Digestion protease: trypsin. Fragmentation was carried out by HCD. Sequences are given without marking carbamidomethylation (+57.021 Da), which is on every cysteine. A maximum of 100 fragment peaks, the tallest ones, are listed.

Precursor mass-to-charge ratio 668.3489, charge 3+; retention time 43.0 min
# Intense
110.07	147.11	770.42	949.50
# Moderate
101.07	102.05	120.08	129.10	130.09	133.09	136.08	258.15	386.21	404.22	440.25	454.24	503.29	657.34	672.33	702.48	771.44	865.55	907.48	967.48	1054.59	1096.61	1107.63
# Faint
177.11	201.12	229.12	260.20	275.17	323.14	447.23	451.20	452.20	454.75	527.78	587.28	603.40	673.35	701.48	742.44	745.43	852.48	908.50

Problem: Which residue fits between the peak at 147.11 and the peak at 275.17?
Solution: The spacing of 128.06 matches glutamine (Q), whose residue mass is 128.06.

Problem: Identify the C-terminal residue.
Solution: That is lysine (K).

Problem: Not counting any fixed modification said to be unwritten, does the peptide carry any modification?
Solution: No, nothing to report.

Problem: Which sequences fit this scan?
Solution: ESRVANLHFPSVYVEQK (prob. 99%)

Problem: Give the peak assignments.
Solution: imm Q (101.07), a1+ (102.05), imm H (110.07), imm F (120.08), y1-H2O+ (129.10), y1-NH3+ (130.09), imm Y (136.08), y1+ (147.11), int. VE-CO (201.12), int. VE (229.12), y2-NH3+ (258.15), y2+ (275.17), y3-H2O+ (386.21), y3+ (404.22), b8++ (454.24), y4+ (503.29), b9++ (527.78), b6+ (657.34), b7+ (770.42), b8+ (907.48), y8+ (949.50)

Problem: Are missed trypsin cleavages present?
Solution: Uncut after R3; total 1.

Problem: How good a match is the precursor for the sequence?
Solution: Expected m/z 668.3497; deviation -1.2 ppm.